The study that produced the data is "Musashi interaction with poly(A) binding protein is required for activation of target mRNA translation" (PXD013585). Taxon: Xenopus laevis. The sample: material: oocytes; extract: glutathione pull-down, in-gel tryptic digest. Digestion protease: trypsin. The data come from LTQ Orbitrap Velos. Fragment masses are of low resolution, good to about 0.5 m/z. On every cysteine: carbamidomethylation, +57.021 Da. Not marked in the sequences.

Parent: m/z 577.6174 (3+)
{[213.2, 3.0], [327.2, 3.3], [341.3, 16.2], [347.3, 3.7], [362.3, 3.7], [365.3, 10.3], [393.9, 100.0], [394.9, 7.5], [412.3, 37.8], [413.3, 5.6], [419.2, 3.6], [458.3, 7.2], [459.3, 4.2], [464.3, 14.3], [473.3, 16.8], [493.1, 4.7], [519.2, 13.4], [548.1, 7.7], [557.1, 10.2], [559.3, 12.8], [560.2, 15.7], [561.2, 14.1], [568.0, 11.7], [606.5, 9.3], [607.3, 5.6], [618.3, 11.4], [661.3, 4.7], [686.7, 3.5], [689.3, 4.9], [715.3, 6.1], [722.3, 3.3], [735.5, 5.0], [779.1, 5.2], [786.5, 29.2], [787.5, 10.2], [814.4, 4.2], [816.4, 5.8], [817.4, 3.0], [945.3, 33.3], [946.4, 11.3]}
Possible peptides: {"ASDKDDIAEPAVCALR": "99%"}
Mods: only the fixed ones | Monoisotopic mass: 1729.8305 Da | Mass error: -0.1 ppm | Matched intensity: 62% | Bond coverage: 8 of 15 | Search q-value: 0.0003
Ion assignments:
  341.3 y3-H2O
  393.9 y7++
  458.3 y8++
  464.3 b9-H2O++
  473.3 b9++
  519.2 y4
  557.1 b11++
  618.3 y5
  686.7 b13++
  689.3 y6
  722.3 b14++
  779.1 b15++
  786.5 y7
  787.5 y7 M+1
  816.4 b8
  817.4 b8 M+1
  945.3 b9
  946.4 b9 M+1